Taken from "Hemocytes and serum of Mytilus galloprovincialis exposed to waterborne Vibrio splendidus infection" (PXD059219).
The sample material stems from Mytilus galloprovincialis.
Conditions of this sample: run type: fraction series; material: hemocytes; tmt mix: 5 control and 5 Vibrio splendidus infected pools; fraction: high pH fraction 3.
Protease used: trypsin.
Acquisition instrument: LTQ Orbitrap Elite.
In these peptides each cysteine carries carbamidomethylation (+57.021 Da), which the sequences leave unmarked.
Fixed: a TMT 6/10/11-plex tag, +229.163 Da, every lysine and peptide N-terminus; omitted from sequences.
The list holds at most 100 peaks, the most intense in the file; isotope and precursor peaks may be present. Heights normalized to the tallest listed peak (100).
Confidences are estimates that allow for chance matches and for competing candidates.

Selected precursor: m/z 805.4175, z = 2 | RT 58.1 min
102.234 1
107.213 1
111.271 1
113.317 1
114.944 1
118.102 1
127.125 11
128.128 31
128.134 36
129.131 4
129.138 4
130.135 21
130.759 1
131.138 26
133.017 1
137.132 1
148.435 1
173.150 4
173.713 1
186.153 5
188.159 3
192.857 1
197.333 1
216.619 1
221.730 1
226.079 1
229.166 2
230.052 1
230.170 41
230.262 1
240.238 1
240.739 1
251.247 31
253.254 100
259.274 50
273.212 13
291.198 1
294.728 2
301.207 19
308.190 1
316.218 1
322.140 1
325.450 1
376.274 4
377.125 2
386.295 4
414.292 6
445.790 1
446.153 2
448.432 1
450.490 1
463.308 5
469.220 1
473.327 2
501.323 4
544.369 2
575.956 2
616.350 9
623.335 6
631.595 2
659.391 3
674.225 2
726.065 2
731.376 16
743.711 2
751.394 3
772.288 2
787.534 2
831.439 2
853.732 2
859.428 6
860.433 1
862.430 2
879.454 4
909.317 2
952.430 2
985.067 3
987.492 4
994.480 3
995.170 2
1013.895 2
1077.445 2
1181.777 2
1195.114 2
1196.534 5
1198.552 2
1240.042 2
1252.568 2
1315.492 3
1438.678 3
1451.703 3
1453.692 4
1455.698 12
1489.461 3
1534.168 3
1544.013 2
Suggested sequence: AISDDQQCSK
Confidence: 0.99
PTMs: only the fixed ones | Error: +1.3 ppm | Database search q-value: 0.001 | Organism: Mytilus galloprovincialis | Neutral mass: 1608.820 Da | Order not shown by the fragments: none
Interpreted peaks:
reporter 127.125
reporter 128.128
reporter 128.134
reporter 129.131
reporter 129.138
reporter 130.135
reporter 131.138
tag ion 230.170
a1 273.212
b1 301.207
y1 376.274
a2 386.295
b2 414.292
int SDDQ 446.153
y2 463.308
a3 473.327
b3 501.323
b4 616.350
y3 623.335
b5 731.376
y4 751.394
a6 831.439
b6 859.428
b6 isotope 860.433
y5-NH3 862.430
y5 879.454
b7 987.492
y6 994.480
y8 1196.534